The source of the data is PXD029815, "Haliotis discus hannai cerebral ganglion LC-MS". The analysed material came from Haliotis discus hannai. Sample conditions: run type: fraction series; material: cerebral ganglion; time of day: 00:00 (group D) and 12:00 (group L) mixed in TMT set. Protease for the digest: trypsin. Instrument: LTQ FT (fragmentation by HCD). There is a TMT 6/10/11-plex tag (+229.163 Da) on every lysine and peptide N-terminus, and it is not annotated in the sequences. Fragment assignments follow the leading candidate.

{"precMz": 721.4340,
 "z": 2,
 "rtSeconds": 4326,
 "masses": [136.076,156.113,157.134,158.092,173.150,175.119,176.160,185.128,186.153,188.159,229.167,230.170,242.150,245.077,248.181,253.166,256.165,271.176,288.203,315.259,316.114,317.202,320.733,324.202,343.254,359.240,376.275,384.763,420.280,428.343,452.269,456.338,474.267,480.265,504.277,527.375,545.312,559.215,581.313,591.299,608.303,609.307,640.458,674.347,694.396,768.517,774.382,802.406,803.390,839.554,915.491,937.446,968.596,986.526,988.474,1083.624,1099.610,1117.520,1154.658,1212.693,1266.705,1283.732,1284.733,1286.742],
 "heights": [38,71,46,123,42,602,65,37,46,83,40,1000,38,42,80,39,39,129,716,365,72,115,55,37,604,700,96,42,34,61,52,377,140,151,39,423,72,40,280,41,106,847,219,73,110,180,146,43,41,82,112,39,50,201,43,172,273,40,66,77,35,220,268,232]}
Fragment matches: 175.119 = y1+ +R, 288.203 = y2+ +L, 359.240 = y3+ +A, 474.267 = y4+ +N[+0.9840], 674.347 = y6+ +AE, 802.406 = y7+ +Q, 915.491 = y8+ +L, 986.526 = y9+ +A, 1099.610 = y10+ +L, 343.254 = b1+ +L, 456.338 = b2+ +L, 527.375 = b3+ +A, 640.458 = b4+ +L, 768.517 = b5+ +Q, 839.554 = b6+ +A, 968.596 = b7+ +E, 1083.624 = b8+ +N[+0.9840], 1154.658 = b9+ +A, 158.092 = y1-NH3+, 271.176 = y2-NH3+, 315.259 = a1+, 428.343 = a2+, 157.134 = int(LA-CO), 185.128 = int(LA), 242.150 = int(LQ), 245.077 = int(EN[+0.9840]), 316.114 = int(AEN[+0.9840]), 230.170 = whole tag
Suggested sequence: LLALQAEN[+0.9840]ALR
Match confidence: secure
Calculated mass: 1440.8503 Da
Source protein: Hemocyanin type 1 (A0A7R6RYX0)
Position in protein: 924-934
Precursor neutral mass: 1440.853 Da
Residues the ladder does not order: none